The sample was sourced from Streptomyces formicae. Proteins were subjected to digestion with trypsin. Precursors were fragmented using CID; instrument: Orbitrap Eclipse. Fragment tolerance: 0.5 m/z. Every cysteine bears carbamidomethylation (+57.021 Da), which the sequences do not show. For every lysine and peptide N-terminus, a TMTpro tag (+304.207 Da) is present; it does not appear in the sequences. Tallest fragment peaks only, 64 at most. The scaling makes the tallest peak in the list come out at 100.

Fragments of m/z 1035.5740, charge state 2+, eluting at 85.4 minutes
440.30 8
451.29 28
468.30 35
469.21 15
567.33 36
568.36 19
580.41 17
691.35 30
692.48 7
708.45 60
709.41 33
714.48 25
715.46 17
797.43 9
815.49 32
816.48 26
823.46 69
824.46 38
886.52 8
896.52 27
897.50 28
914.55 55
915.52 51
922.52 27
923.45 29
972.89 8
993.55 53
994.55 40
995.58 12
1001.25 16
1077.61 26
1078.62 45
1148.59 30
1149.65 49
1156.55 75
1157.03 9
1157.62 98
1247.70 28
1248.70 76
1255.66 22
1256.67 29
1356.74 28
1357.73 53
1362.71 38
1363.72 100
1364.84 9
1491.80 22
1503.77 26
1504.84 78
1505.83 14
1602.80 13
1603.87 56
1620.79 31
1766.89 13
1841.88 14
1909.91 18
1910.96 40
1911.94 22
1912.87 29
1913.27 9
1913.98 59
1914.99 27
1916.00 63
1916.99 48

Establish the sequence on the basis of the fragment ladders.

The precursor at m/z 1035.5740 with charge 2+ has a neutral mass of 2069.133 Da.

The y ladder begins at 19.018 (water plus a proton) and is read from the C-terminus:
y1 451.29: +432.27 = K(+304.21)
y2 580.41: +129.12 = E
y3 708.45: +128.04 = Q
y4 823.46: +115.01 = D
y5 922.52: +99.06 = V
y6 993.55: +71.03 = A
y7 1156.55: +163.00 = Y
y8 1255.66: +99.11 = V
y9 1356.74: +101.08 = T
y10 1503.77: +147.03 = F
From the end of the y ladder to the whole peptide (MH+): 566.37 = a gap (could be D + F, or D + M(+15.99), or M + M, or V + Y, after taking off the terminal +304.21, in either order)

b-ion ladder, read starting at the N-terminus, from a single proton (1.007):
b1 468.30: +467.29 = Y with the terminal +304.21
b2 567.33: +99.03 = V
b3 714.48: +147.15 = F
b4 815.49: +101.01 = T
b5 914.55: +99.06 = V
b6 1077.61: +163.06 = Y
b7 1148.59: +70.98 = A
b8 1247.70: +99.11 = V
b9 1362.71: +115.01 = D
Whole peptide (MH+, less water) minus the last b ion: 689.42 = a gap (residues unknown)

So the match is YVFTVYAVDQEK, and its mass works out to 2069.133 Da.

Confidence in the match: secure, 99%
Ions assigned: y7 at 1156.55, y4 at 823.46, y3 at 708.45, b5 at 914.55, y6 at 993.55, y6 M+1 at 994.55, y4 M+1 at 824.46, b9 at 1362.71, b2 at 567.33, b1 at 468.30, y3 M+1 at 709.41, b4 at 815.49, b7 at 1148.59, y9 at 1356.74, b8 at 1247.70, y1 at 451.29, b5-NH3 at 897.50, b5-H2O at 896.52, y5 at 922.52, y10 at 1503.77, b6 at 1077.61, b3 at 714.48, y8 at 1255.66, y2 at 580.41, b1 M+1 at 469.21, y11 or b11-NH3 at 1602.80, b4-H2O at 797.43, a5 at 886.52, a1 at 440.30